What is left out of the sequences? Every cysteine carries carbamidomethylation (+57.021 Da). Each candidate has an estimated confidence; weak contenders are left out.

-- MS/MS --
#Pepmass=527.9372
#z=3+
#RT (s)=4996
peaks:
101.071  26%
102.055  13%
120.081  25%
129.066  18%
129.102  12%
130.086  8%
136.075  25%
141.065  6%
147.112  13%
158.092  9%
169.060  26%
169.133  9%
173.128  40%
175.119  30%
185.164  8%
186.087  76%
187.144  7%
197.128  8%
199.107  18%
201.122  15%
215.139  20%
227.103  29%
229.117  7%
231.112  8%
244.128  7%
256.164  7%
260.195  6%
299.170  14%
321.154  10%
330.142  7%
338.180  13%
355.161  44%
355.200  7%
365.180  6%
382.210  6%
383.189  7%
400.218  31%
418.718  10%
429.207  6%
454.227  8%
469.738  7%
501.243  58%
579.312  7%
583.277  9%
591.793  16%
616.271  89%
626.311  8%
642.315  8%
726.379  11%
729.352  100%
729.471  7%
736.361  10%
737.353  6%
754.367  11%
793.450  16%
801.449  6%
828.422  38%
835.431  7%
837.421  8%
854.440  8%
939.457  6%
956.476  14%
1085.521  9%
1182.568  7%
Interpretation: GQLTPEQVLDYYR, probability 0.99
Theoretical neutral mass: 1580.7835 Da
Bonds covered: 11 of 12
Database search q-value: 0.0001
Residues whose order the peaks leave open: G1-Q2
Matched peaks: 101.071 immonium Q; 102.055 immonium E; 136.075 immonium Y; 158.092 a2+; 169.060 b2-NH3+; 175.119 y1+; 186.087 b2+; 187.144 internal LT-CO; 197.128 internal LT-H2O; 199.107 internal TP; 201.122 internal LD-CO; 215.139 internal LT; 227.103 internal PE; 229.117 internal LD; 299.170 b3+; 321.154 y2-NH3+; 338.180 y2+; 355.161 internal PEQ; 365.180 y5++; 382.210 b4-H2O+; 383.189 b4-NH3+; 400.218 b4+; 454.227 internal PEQV; 469.738 y7-H2O++; 501.243 y3+; 583.277 y9-NH3++; 591.793 y9++; 616.271 y4+; 626.311 b6+; 642.315 y10++; 726.379 a7+; 729.352 y5+; 736.361 b7-H2O+; 754.367 b7+; 828.422 y6+; 835.431 b8-H2O+; 939.457 y7-NH3+; 956.476 y7+; 1085.521 y8+; 1182.568 y9+

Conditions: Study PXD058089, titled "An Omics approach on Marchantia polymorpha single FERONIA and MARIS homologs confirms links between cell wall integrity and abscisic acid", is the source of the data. The sample derives from Marchantia polymorpha. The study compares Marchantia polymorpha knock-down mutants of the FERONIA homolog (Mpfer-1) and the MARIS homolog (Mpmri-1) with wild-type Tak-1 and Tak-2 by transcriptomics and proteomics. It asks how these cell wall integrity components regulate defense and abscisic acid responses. Experimental condition: run type: fraction series; material: thallus with rhizoids; pooled conditions: Tak-1, Tak-2, Mpfer-1, Mpmri-1; extract: strong cation exchange fractionation; fraction: SCX fraction 7. The protein sample was treated with trypsin for digestion. Data were collected with HCD fragmentation on Q Exactive Plus.